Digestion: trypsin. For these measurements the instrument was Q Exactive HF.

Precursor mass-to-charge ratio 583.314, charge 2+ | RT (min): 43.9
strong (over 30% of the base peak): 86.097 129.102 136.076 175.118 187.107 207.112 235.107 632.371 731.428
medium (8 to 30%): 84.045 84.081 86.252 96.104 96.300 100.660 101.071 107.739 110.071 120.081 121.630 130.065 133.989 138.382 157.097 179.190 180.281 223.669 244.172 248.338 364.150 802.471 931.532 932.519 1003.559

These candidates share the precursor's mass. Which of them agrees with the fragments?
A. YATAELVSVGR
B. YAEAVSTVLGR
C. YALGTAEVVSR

The answer is YAEAVSTVLGR, option B.

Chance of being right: 99%
Identified fragments: 84.045 (E-H2O immonium); 86.097 (L/I immonium); 136.076 (Y immonium); 175.118 (y1+); 187.107 (internal VS); 207.112 (a2+); 235.107 (b2+); 364.150 (b3+); 632.371 (y6+); 802.471 (y8+)